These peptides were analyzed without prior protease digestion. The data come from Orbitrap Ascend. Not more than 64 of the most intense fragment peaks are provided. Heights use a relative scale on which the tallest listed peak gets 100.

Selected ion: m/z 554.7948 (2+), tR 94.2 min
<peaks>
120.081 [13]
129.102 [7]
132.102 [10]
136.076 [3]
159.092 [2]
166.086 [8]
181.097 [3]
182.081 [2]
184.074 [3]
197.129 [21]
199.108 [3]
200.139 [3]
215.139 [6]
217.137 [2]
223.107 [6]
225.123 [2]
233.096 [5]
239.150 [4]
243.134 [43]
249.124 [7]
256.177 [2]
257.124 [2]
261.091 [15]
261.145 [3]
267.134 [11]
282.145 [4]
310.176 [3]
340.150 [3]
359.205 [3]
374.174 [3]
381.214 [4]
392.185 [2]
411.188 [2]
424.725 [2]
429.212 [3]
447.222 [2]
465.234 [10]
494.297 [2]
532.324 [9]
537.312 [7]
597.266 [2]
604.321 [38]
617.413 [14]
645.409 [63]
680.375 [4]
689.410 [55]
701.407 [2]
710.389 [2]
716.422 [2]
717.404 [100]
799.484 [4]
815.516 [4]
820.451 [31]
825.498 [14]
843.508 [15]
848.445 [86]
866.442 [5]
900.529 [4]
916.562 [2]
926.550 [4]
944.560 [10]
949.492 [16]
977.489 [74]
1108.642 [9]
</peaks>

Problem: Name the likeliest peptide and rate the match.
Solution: VRFSNIMEI (very high)

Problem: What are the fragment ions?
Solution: b6 at 717.40, b7 at 848.45, b8 at 977.49, a6 at 689.41, y2-H2O at 243.13, b5 at 604.32, a7 at 820.45, a8 at 949.49, int ME at 261.09, F immonium at 120.08, y1 at 132.10, int ME-CO at 233.10, b2-NH3 at 239.15, y2 at 261.15, b6++ at 359.21, y3-H2O at 374.17, b2 at 256.18, y3 at 392.19, b7++ at 424.73
Probable co-eluting peptide: RYVIIPTTF (2+, m/z 555.32): y1 at 166.09, y2 at 267.13, y4 at 465.23, b4 at 532.32, b5 at 645.41, b7 at 843.51, b8 at 944.56